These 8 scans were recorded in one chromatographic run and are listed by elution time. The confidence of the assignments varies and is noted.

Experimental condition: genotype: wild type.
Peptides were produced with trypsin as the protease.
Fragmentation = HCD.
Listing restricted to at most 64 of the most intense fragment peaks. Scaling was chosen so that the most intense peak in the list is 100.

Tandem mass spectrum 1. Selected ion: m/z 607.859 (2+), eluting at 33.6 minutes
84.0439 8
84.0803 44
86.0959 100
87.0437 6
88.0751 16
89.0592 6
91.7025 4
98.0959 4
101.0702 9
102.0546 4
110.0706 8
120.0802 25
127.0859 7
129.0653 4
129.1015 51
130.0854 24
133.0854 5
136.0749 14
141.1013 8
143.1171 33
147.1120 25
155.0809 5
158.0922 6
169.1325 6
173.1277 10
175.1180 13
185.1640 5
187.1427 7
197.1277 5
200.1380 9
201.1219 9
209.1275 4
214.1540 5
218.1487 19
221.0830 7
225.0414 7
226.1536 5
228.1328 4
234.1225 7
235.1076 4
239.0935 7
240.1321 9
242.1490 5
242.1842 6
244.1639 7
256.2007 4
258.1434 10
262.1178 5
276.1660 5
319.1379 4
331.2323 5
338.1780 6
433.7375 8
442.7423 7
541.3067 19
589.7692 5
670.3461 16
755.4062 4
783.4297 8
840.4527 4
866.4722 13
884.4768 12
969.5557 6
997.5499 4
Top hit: [Carbamidomethyl]-RVLDELTLAK (uncertain); alternatively RVLD[Carbamidomethyl]ELTLAK (outside chance)
The site of the modification is ambiguous.
Assigned peaks (top candidate): 84.04 [imm. E-H2O], 84.08 [imm. K-NH3], 86.10 [imm. L/I], 102.05 [imm. E], 129.10 [y1-H2O], 130.09 [y1-NH3], 147.11 [y1], 200.14 [y2-H2O], 201.12 [y2-NH3], 218.15 [y2], 331.23 [y3], 433.74 [b7-H2O++], 442.74 [b7++], 541.31 [b4], 670.35 [b5], 783.43 [b6], 866.47 [b7-H2O], 884.48 [b7]

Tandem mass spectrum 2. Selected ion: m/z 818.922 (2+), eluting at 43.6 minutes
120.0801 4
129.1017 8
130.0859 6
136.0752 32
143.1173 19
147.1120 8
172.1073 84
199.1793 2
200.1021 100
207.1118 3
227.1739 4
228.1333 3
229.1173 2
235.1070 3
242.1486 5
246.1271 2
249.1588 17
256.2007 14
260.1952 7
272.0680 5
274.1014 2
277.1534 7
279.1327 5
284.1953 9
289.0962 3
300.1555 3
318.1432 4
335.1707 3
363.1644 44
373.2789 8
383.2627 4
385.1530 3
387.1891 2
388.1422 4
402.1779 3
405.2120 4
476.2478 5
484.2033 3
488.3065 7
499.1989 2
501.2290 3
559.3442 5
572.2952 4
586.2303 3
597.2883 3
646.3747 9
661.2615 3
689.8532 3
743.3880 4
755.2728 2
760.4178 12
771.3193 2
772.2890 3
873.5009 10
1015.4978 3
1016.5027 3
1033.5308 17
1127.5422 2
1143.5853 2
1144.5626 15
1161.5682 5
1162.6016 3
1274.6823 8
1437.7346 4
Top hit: [Carbamidomethyl]-AAYLQC[Carbamidomethyl]LNSADLLK (favoured)
Assigned peaks: 129.10 [y1-H2O], 130.09 [y1-NH3], 136.08 [imm. Y], 147.11 [y1], 172.11 [a2], 199.18 [LL-CO internal], 200.10 [b2], 207.11 [AY-CO internal], 227.17 [LL internal], 228.13 [LN internal], 229.12 [DL internal], 235.11 [AY internal], 242.15 [LQ internal], 249.16 [YL-CO internal], 260.20 [y2], 274.10 [SAD internal], 277.15 [YL internal], 289.10 [QC[Carbamidomethyl] internal], 300.16 [ADL internal], 335.17 [a3], 363.16 [b3], 373.28 [y3], 387.19 [SADL internal], 388.14 [NSAD internal], 402.18 [LQC[Carbamidomethyl] internal], 405.21 [YLQ internal], 476.25 [b4], 488.31 [y4], 559.34 [y5], 572.30 [y10-H2O++], 646.37 [y6], 743.39 [y7-NH3], 760.42 [y7], 873.50 [y8], 1016.50 [y9-NH3], 1033.53 [y9], 1143.59 [y10-H2O], 1144.56 [y10-NH3], 1274.68 [y11], 1437.73 [y12]

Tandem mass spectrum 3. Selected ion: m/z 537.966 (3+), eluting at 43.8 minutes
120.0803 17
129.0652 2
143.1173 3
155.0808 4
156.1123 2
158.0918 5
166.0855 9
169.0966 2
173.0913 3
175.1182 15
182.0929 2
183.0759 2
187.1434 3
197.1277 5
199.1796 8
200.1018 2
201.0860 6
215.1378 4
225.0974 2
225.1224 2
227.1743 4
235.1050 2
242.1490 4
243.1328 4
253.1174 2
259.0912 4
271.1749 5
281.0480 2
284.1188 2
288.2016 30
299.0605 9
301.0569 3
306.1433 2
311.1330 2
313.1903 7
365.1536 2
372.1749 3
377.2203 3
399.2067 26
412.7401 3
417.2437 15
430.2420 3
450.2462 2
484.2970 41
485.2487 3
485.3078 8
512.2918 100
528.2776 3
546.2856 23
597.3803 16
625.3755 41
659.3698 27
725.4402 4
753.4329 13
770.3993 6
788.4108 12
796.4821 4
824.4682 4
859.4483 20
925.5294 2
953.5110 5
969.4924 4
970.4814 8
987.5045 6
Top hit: [Carbamidomethyl]-RANLLQAEIEELR (favoured)
Assigned peaks: 158.09 [y1-NH3], 173.09 [AE-CO internal], 175.12 [y1], 183.08 [AE-H2O internal], 199.18 [LL-CO internal], 200.10 [QA internal], 201.09 [AE internal], 215.14 [EI-CO internal], 225.12 [EI-H2O internal], 227.17 [LL internal], 242.15 [LQ internal], 243.13 [EI internal], 259.09 [EE internal], 271.17 [y2-NH3], 288.20 [y2], 313.19 [b5++], 372.17 [EIE internal], 377.22 [b6++], 399.21 [b3], 412.74 [b7++], 417.24 [y3], 484.30 [a4], 485.25 [y8-H2O++], 512.29 [b4], 528.28 [y4-H2O], 546.29 [y4], 597.38 [a5], 625.38 [b5], 659.37 [y5], 725.44 [a6], 753.43 [b6], 770.40 [y6-H2O], 788.41 [y6], 824.47 [b7], 859.45 [y7], 953.51 [b8], 969.49 [y8-H2O], 970.48 [y8-NH3], 987.50 [y8]

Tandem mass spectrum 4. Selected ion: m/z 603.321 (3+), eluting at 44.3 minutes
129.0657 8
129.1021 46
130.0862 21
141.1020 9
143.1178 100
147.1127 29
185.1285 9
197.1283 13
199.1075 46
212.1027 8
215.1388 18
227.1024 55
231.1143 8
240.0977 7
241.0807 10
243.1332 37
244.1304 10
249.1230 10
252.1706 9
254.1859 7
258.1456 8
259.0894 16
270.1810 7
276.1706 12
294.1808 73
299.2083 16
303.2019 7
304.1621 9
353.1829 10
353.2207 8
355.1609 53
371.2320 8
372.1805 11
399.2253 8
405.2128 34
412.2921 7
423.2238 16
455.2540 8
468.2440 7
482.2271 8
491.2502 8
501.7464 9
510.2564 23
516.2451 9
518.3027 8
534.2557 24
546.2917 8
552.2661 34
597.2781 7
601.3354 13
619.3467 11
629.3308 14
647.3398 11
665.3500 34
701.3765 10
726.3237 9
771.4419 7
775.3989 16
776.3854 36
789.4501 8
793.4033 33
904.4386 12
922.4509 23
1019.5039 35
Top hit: [Carbamidomethyl]-IKIEFTPEQIEEFK (favoured)
Assigned peaks: 129.10 [y1-H2O], 130.09 [y1-NH3], 141.10 [b2-H2O++], 143.12 [a1], 147.11 [y1], 199.11 [TP internal], 215.14 [IE-CO internal], 227.10 [PE internal], 231.11 [FT-H2O internal], 243.13 [IE internal], 249.12 [FT internal], 276.17 [y2-H2O], 294.18 [y2], 299.21 [b2], 355.16 [PEQ internal], 405.21 [y3-H2O], 412.29 [b3], 423.22 [y3], 468.24 [PEQI internal], 491.25 [IEFT internal], 501.75 [y8-NH3++], 510.26 [y8++], 534.26 [y4-H2O], 552.27 [y4], 647.34 [y5-H2O], 665.35 [y5], 771.44 [b6-H2O], 775.40 [y6-H2O], 776.39 [y6-NH3], 789.45 [b6], 793.40 [y6], 904.44 [y7-H2O], 922.45 [y7], 1019.50 [y8]

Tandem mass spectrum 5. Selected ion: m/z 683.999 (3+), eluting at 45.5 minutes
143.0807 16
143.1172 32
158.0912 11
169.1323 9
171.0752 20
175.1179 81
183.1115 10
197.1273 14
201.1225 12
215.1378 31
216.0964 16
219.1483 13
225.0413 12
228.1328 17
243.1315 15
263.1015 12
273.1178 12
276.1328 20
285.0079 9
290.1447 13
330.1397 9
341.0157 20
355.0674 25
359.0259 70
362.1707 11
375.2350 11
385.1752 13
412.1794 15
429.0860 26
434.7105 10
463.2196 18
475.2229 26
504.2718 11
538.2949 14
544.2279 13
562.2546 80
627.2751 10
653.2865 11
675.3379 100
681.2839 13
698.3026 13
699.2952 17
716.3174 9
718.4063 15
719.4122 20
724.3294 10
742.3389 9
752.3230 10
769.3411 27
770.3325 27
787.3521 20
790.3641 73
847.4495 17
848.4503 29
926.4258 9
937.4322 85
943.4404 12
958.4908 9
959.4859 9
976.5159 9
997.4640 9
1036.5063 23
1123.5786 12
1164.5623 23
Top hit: [Carbamidomethyl]-GTGGVDTAAVGAVFDISNADR (uncertain)
Assigned peaks: 143.08 [AA internal], 158.09 [y1-NH3], 175.12 [y1], 183.11 [IS-H2O internal], 201.12 [IS internal], 216.10 [b2], 228.13 [AVG internal], 263.10 [FD internal], 273.12 [b3], 290.14 [y2], 330.14 [b4], 362.17 [VFD internal], 463.22 [FDIS internal], 475.22 [y4], 544.23 [b6], 562.25 [y5], 627.28 [b7-H2O], 675.34 [y6], 698.30 [b8-H2O], 716.32 [b8], 769.34 [b9-H2O], 787.35 [b9], 790.36 [y7], 937.43 [y8], 943.44 [b11], 1036.51 [y9], 1164.56 [y11]

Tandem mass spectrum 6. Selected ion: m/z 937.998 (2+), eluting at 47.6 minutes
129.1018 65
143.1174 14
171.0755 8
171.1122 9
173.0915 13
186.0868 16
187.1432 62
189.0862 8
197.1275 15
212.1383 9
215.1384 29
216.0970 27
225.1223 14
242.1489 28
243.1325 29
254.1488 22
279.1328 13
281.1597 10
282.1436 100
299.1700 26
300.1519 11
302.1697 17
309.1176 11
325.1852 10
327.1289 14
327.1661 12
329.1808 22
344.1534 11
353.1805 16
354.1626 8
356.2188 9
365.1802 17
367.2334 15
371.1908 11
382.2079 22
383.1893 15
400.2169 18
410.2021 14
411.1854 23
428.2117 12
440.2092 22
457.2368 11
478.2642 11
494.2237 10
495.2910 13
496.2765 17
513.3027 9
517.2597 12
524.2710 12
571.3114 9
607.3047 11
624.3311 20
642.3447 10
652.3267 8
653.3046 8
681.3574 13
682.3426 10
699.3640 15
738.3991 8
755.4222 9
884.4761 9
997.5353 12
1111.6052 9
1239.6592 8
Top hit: not identified

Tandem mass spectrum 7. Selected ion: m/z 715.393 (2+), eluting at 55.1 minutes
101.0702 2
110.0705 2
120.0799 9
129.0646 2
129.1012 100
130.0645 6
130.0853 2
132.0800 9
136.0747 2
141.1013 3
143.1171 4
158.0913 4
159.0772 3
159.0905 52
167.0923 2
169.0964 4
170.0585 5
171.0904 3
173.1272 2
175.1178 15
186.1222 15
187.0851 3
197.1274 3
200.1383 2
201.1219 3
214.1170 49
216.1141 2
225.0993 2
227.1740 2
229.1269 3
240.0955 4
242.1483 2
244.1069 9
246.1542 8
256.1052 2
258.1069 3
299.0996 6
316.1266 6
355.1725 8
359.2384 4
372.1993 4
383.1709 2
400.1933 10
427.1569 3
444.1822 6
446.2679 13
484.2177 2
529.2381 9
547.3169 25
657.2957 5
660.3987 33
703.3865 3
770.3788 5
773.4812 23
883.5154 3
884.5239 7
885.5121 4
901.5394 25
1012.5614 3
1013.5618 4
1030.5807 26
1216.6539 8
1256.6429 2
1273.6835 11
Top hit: [Carbamidomethyl]-VGWEQLLTSIAR (probable)
Assigned peaks: 101.07 [imm. Q], 129.10 [a1], 158.09 [y1-NH3], 159.09 [imm. W], 173.13 [SI-CO internal], 175.12 [y1], 186.12 [a2], 201.12 [SI internal], 214.12 [b2], 227.17 [LL internal], 229.13 [y2-NH3], 240.10 [EQ-H2O internal], 242.15 [QL internal], 244.11 [GW internal], 246.15 [y2], 258.11 [EQ internal], 316.13 [WE internal], 359.24 [y3], 372.20 [a3], 400.19 [b3], 444.18 [WEQ internal], 446.27 [y4], 529.24 [b4], 547.32 [y5], 657.30 [b5], 660.40 [y6], 770.38 [b6], 773.48 [y7], 884.52 [y8-NH3], 901.54 [y8], 1012.56 [y9-H2O], 1013.56 [y9-NH3], 1030.58 [y9], 1216.65 [y10], 1256.64 [y11-NH3], 1273.68 [y11]

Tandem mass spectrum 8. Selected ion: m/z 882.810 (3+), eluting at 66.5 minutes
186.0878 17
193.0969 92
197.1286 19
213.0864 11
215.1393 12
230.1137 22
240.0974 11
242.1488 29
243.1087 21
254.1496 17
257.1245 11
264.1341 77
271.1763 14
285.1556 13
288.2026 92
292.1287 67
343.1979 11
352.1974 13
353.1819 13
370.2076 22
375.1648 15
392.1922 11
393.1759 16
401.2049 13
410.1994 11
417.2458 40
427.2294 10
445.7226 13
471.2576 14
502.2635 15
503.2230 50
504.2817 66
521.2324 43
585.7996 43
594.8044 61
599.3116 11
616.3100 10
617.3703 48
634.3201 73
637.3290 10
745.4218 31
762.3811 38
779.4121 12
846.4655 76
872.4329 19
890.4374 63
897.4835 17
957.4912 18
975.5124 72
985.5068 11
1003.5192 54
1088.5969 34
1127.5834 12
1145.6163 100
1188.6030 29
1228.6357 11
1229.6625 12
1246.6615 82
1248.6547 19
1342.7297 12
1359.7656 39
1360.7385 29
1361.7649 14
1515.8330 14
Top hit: [Carbamidomethyl]-YATQLQQIQGVITGLETQLSELR (favoured)
Assigned peaks: 186.09 [QG internal], 193.10 [a1], 197.13 [IT-H2O internal], 215.14 [IT internal], 230.11 [TQ internal], 242.15 [QL internal], 257.12 [QQ internal], 264.13 [a2], 271.18 [y2-NH3], 285.16 [QGV internal], 288.20 [y2], 292.13 [b2], 343.20 [TQL internal], 370.21 [QLQ internal], 375.16 [b3-H2O], 393.18 [b3], 401.20 [TGLE internal], 417.25 [y3], 427.23 [QIQG internal], 471.26 [TQLQ internal], 503.22 [b4-H2O], 504.28 [y4], 521.23 [b4], 616.31 [b5-H2O], 617.37 [y5], 634.32 [b5], 745.42 [y6], 762.38 [b6], 846.47 [y7], 872.43 [b7-H2O], 890.44 [b7], 957.49 [y8-H2O], 975.51 [y8], 985.51 [b8-H2O], 1003.52 [b8], 1088.60 [y9], 1145.62 [y10], 1188.60 [b10], 1246.66 [y11], 1342.73 [y12-NH3], 1359.77 [y12], 1515.83 [y14]